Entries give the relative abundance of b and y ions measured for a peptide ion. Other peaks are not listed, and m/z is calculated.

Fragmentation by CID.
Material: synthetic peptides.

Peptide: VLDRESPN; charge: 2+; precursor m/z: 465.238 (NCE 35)
213.160  290 "b2"
230.114  640 "y2"
317.146  100 "y3"
328.187  40 "b3"
350.685  40 "b6++"
399.211  200 "b7++"
415.704  120 "y7++"
446.188  20 "y4"
484.288  50 "b4"
602.289  70 "y5"
613.330  130 "b5"
700.362  1000 "b6"
717.316  740 "y6"
830.400  70 "y7"

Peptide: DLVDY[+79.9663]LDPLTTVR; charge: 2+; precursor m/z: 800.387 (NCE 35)
229.118  10 "b2"
274.187  20 "y2"
328.187  30 "b3"
375.235  70 "y3"
443.214  30 "b4"
476.283  80 "y4"
579.284  10 "y9++"
589.367  50 "y5"
636.797  60 "y10++"
686.243  1000 "b5"
742.873  90 "y12++"
914.354  370 "b7"
1011.407  20 "b8"
1124.491  80 "b9"
1157.560  60 "y9"
1225.539  70 "b10"
1272.587  210 "y10"
1326.587  20 "b11"
1371.656  10 "y11"
1425.655  50 "b12"

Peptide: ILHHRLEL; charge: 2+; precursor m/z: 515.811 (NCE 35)
227.175  10 "b2"
251.150  20 "b4++"
329.201  10 "b5++"
334.198  50 "y5++"
364.234  130 "b3"
385.743  60 "b6++"
402.727  1000 "y6++"
450.264  240 "b7++"
459.269  230 "y7++"
501.293  20 "b4"
530.330  80 "y4"
657.394  30 "b5"
667.389  320 "y5"
770.478  30 "b6"
804.448  120 "y6"

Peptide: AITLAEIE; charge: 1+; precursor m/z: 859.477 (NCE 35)
399.260  20 "b4"
461.224  20 "y4"
470.297  70 "b5"
574.308  30 "y5"
599.340  610 "b6"
675.356  60 "y6"
712.424  1000 "b7"

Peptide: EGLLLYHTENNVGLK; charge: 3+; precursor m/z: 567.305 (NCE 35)
506.265  80 "y9++"
587.796  430 "y10++"
644.373  1000 "y6"
700.880  200 "y12++"
757.422  40 "y13++"
874.463  30 "y8"

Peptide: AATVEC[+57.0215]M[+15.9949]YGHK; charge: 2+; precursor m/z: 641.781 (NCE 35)
244.129  70 "b3"
284.172  30 "y2"
326.150  20 "y5++"
341.193  80 "y3"
343.198  40 "b4"
406.165  20 "y6++"
470.686  80 "y7++"
472.240  50 "b5"
504.257  110 "y4"
520.220  350 "y8++"
568.729  10 "b10++"
570.744  1000 "y9++"
606.263  130 "y10++"
651.292  70 "y5"
779.306  20 "b7"
811.323  480 "y6"
940.365  750 "y7"
942.370  50 "b8"
999.391  30 "b9"
1039.434  180 "y8"
1136.450  140 "b10"
1140.481  70 "y9"

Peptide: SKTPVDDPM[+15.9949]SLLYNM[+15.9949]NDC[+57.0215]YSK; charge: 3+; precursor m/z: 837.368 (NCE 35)
279.123  20 "y4++"
317.182  70 "b3"
336.637  10 "y5++"
372.182  10 "b7++"
397.208  90 "y3"
420.709  30 "b8++"
467.176  80 "y7++"
494.226  40 "b9++"
513.303  60 "b5"
524.197  210 "y8++"
537.742  90 "b10++"
557.239  210 "y4"
594.284  300 "b11++"
605.729  580 "y9++"
628.330  250 "b6"
650.826  620 "b12++"
662.271  270 "y10++"
672.266  290 "y5"
718.813  150 "y11++"
732.358  510 "b13++"
743.357  390 "b7"
762.329  140 "y12++"
786.309  430 "y6"
789.379  280 "b14++"
862.897  280 "b15++"
884.373  560 "y14++"
919.919  80 "b16++"
933.344  380 "y7"
941.886  130 "y15++"
977.432  190 "b17++"
987.445  60 "b9"
999.400  190 "y16++"
1047.387  960 "y8"
1048.934  250 "y17++"
1057.447  230 "b18++"
1074.477  90 "b10"
1097.460  420 "y18++"
1138.979  540 "b19++"
1147.984  150 "y19++"
1182.495  250 "b20++"
1187.561  270 "b11"
1210.450  1000 "y9"
1212.032  280 "y20++"
1300.645  340 "b12"
1323.534  330 "y10"
1436.618  10 "y11"
1463.709  90 "b13"
1577.752  30 "b14"
1767.739  20 "y14"

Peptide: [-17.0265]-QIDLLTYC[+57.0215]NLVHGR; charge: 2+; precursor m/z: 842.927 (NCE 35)
340.150  50 "b3"
369.199  350 "y3"
428.216  10 "y7++"
453.234  300 "b4"
468.268  230 "y4"
509.748  40 "y8++"
560.272  180 "y9++"
566.318  150 "b5"
581.352  90 "y5"
616.814  200 "y10++"
667.366  200 "b6"
673.356  290 "y11++"
695.395  200 "y6"
730.869  50 "y12++"
855.425  540 "y7"
990.460  10 "b8"
1018.489  690 "y8"
1119.536  1000 "y9"
1217.587  310 "b10"
1232.620  160 "y10"
1316.656  20 "b11"
1453.714  190 "b12"
1510.736  30 "b13"